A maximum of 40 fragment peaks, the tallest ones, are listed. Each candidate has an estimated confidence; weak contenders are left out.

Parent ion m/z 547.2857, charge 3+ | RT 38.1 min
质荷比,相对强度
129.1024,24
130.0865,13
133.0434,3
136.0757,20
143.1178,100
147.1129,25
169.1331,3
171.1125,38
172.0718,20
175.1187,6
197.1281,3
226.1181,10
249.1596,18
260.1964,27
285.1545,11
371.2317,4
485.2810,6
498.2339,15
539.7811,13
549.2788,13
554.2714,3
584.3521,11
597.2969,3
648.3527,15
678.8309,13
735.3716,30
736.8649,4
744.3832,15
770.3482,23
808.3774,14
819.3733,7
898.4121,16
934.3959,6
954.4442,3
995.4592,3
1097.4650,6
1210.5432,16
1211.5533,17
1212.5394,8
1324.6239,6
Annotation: 147.1129: y1, 260.1964: y2, 539.7811: y8^2, 597.2969: y9^2, 678.8309: y10^2, 735.3716: y11^2, 171.1125: b2, 129.1024: y1-H2O, 130.0865: y1-NH3, 371.2317: y3-H2O, 143.1178: a2, 136.0757: immonium Y
Top hit: AVLYN(deam)YRQNQELK
Confidence in the match: 70%
Also possible: AVLYNYRQNQ(deam)ELK (10%); AVLYNYRQ(deam)NQELK (10%); AVLYNYRQN(deam)QELK (5%)
Protein match: Complement C3 (C3, P01024); Protein's organism: Homo sapiens; Precursor neutral mass: 1638.835 Da

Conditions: Organism: Homo sapiens. Protein cleavage by trypsin. MS instrument: Q Exactive HF.